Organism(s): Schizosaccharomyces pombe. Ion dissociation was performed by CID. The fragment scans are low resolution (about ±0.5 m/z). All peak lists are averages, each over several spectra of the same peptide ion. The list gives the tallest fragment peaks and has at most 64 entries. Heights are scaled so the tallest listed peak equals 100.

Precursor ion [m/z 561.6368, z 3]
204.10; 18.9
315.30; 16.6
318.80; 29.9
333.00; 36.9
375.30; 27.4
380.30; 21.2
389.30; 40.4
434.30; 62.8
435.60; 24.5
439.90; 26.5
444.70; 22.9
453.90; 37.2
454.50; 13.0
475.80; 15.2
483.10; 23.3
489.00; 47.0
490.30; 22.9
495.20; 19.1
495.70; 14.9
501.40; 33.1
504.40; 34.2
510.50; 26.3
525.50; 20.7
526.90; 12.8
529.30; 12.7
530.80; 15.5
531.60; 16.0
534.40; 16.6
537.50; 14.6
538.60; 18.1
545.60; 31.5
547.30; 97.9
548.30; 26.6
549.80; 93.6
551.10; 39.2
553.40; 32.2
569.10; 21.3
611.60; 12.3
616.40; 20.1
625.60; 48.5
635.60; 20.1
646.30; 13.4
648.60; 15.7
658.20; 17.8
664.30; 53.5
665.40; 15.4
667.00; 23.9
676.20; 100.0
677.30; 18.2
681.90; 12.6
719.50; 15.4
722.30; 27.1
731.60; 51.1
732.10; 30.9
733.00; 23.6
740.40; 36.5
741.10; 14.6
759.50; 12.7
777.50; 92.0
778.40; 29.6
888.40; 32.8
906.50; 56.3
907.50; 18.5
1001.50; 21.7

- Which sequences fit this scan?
  SLHNVLLETEITEGK (firm, 99%)

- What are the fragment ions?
  y2 +GK (204.10); y4 +TE (434.30); y5 +I (547.30); y9^2 (510.50); b5 (551.10); b6 +L (664.30); b9^2 +LET (504.40); b10^2 +E (569.10); b11^2 +I (625.60); b13^2 +TE (740.40); y5-H2O (529.30); b6-H2O (646.30); b12-H2O^2 (667.00); y3 or b6^2 (333.00); b7-H2O^2 or y7-H2O^2 (380.30); y7^2 or b7^2 (389.30); b8-H2O^2 or y8-H2O^2 (444.70); y8^2 or b8^2 (453.90); y13^3 or b9-H2O^2 (495.20); y11^2 or b11-H2O^2 (616.40); y6 or b12^2 (676.20); b7 or y7 (777.50); y8 or b8 (906.50); y5 iso1 (548.30); b6 iso1 (665.40)

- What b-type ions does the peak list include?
  b5, b6, b9, b10, b11 and b13.

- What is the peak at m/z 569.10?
  At m/z 569.10: b10^2, corresponding to the first 10 residues (SLHNVLLETE), charge 2+.

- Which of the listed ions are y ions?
  y2, y4, y5 and y9.

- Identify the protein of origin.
  Multifunctional methyltransferase subunit trm112 (trm112, Q09723), residues 86 to 100.